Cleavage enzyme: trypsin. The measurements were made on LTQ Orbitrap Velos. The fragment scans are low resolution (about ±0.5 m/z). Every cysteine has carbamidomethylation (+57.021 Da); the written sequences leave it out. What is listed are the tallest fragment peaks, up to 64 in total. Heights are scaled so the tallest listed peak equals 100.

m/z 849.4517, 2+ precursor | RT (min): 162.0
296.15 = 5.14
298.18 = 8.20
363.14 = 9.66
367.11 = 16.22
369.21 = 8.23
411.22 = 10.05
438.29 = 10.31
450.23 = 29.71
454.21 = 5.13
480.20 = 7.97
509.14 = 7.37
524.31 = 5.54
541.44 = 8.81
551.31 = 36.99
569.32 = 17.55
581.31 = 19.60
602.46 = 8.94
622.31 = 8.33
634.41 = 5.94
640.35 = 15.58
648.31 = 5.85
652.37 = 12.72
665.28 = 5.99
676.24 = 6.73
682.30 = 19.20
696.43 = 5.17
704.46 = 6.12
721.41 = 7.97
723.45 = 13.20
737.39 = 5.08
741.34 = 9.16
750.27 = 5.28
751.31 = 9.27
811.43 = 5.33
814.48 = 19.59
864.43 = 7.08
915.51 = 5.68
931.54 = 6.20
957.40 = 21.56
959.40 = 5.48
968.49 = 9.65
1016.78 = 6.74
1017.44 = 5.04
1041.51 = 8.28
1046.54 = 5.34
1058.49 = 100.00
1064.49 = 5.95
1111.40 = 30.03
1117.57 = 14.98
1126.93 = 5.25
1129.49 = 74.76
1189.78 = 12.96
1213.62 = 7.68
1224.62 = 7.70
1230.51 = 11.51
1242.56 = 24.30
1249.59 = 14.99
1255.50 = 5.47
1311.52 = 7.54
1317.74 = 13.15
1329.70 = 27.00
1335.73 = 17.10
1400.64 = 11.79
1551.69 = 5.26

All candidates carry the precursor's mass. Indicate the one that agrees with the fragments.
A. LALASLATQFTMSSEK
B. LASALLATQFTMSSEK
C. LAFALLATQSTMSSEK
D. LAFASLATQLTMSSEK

A, which is LALASLATQFTMSSEK.

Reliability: high, 99%
Fragment ions:
y3 363.14
y4 450.23
y5 581.31
y6 682.30
y8 957.40
y9 1058.49
y10 1129.49
y11 1242.56
y12 1329.70
y13 1400.64
b3 298.18
b4 369.21
b6 569.32
b7 640.35
b8 741.34
b11 1117.57
b13 1335.73
b15 1551.69
y7-H2O 811.43
y9-NH3 1041.51
y11-H2O 1224.62
y12-H2O 1311.52
b5-H2O 438.29
b6-H2O 551.31
b7-H2O 622.31
b8-H2O 723.45
b13-H2O 1317.74